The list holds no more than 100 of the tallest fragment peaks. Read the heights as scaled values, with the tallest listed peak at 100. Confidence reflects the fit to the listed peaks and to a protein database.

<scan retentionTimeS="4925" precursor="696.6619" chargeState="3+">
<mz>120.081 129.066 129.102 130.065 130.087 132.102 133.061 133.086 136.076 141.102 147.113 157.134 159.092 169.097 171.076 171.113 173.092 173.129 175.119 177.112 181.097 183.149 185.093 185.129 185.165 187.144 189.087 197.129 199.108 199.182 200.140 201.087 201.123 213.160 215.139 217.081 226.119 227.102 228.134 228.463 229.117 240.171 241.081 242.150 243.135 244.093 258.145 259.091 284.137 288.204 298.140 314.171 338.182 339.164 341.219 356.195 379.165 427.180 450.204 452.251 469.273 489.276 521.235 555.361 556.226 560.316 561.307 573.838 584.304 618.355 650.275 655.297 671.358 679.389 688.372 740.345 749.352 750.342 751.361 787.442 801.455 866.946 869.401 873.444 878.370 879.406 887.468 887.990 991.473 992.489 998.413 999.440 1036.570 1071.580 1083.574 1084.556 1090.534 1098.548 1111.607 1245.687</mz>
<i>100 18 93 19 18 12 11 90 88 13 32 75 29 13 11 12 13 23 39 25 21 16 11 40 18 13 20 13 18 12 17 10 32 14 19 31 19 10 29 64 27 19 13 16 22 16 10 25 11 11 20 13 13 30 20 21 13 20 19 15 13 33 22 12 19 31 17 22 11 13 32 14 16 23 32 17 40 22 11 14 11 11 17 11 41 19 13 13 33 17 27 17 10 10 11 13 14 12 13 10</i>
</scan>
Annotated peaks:
147.113,y1 +K
379.165,y3 +CE
450.204,y4 +A
521.235,y5 +A
650.275,y6 +E
749.352,y7 +V
991.473,y9 +LE
1090.534,y10 +V
185.129,b2 +AL
314.171,b3 +E
740.345,b7
869.401,b8 +E
998.413,b9 +E
129.102,y1-H2O
130.087,y1-NH3
258.145,y2-H2O
879.406,y16-NH3++
157.134,a2
Sequences that fit: {"ALEEPAEEEVLEVEAACEK": "very high, 99%"}
Chemical formula: C88H142N20O36S | Monoisotopic mass: 2086.9616 Da | Matched intensity: 24% | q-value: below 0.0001 | Taxon: Homo sapiens | Observed mass: 2086.964 Da | Stretches of unproven order: A1-L2, E4-E7, L11-E12, C17-E18

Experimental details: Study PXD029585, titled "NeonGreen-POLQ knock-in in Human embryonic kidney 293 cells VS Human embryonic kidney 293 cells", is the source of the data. This one is from Homo sapiens. Recorded for this sample: strain: HEK-293T; material: nuclear extract; extract: mNeonGreen-Trap immunoprecipitation. Protease used: trypsin. Instrument: Orbitrap Exploris 480, HCD.